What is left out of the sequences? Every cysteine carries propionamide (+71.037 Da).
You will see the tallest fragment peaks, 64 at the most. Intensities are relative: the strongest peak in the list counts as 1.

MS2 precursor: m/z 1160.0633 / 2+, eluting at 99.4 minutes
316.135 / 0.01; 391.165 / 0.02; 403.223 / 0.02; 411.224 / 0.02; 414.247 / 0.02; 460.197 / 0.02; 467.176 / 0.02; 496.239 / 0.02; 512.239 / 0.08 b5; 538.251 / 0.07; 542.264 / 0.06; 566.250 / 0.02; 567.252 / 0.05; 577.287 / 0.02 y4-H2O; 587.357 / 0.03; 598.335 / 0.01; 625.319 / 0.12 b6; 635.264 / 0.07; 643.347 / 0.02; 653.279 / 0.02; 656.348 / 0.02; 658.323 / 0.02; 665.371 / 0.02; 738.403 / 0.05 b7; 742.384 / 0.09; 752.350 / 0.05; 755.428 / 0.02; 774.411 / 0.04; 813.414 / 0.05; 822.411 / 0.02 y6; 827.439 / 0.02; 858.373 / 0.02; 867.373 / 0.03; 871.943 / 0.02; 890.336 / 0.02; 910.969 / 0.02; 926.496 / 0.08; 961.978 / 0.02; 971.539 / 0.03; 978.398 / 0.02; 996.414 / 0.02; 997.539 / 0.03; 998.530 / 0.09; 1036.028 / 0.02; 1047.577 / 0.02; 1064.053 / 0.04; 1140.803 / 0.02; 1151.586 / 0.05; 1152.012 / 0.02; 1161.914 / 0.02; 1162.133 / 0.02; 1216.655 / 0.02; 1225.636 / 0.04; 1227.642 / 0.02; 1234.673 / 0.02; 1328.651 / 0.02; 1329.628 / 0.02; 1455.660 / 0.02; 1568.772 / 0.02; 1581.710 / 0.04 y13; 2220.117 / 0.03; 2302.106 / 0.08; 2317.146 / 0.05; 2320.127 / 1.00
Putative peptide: [Gln->pyro-Glu]-QGTELLIQSDNDTVINDWFK
Confidence in the match: weak, 60%

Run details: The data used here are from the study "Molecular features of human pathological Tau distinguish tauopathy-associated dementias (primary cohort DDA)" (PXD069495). Sample species: Homo sapiens. Sample conditions: material: cerebral cortex; clinical group: Alzheimer disease; extract: sarkosyl-insoluble fraction. The enzyme used for digestion was trypsin. MS/MS acquired on timsTOF Pro.